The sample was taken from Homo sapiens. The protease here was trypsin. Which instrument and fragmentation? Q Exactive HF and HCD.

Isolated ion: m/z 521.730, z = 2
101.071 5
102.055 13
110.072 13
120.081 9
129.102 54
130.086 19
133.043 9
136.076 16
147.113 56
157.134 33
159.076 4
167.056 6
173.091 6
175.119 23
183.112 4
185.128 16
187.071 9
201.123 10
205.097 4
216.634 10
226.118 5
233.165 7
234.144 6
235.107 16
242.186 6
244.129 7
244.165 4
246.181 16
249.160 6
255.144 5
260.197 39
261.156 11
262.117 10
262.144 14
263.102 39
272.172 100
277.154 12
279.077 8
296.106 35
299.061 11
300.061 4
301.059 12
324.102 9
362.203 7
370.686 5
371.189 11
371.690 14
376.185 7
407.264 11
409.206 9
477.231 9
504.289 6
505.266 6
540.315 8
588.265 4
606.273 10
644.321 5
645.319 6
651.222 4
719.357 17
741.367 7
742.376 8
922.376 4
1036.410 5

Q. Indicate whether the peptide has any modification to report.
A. Yes, specifically carbamidomethylation on C1.

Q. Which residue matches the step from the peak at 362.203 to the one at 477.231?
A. They sit 115.028 apart, and that matches aspartate (D) (residue mass 115.027).

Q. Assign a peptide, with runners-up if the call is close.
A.
#1 C(cam)YLEDGASK: 0.99

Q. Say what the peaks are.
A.
y1: 147.113
y1-H2O: 129.102
a2: 296.106
y1-NH3: 130.086
y7: 719.357
immonium Y: 136.076
immonium E: 102.055
y6: 606.273
b2: 324.102
a1: 133.043
y5: 477.231
y4: 362.203
y2: 234.144
y4-NH3(2+): 173.091
y6-H2O: 588.265

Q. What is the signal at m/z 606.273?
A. It is y6 at m/z 606.273: the last 6 residues (EDGASK), charge 1+.